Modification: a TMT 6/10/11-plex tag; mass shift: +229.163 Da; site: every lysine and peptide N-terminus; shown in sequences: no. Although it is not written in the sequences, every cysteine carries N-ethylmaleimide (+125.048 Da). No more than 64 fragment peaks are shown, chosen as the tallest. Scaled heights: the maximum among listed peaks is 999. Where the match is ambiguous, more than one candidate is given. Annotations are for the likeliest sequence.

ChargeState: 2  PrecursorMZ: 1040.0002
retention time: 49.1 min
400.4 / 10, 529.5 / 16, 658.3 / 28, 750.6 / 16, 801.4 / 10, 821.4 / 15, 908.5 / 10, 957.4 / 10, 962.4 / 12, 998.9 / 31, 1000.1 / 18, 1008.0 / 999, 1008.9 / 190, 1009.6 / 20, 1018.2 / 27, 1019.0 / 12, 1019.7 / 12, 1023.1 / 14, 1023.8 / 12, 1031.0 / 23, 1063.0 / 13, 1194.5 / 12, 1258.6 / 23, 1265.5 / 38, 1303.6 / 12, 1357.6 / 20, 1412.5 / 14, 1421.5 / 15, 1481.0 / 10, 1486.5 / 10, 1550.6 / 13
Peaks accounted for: {"y8": 1258.6, "b4": 658.3, "b5 +Y": 821.4, "b8 +SCE": 1265.5, "b9 +F": 1412.5, "prec-H2O(2+)": 1031.0}
Call: AVEEYSCEFGSM[+15.9949]K [good]
Elemental formula: C85[13C]8H141N17[15N]2O30S2
Error: +5.6 ppm
Matched intensity: 9%
Backbone bonds with an ion: 4 of 12
Organism: Mus musculus
Precursor neutral mass: 2077.986 Da
Peptide ends: one end was not made by the enzyme
Order not shown by the fragments: A1-E4, S6-E8, G10-K13

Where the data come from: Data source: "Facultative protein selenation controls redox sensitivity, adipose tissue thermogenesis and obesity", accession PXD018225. The sample material stems from Mus musculus. The digestion used trypsin. The instrument in this experiment was LTQ Orbitrap Velos; ions were fragmented by CID. Fragment masses are of low resolution, good to about 0.5 m/z.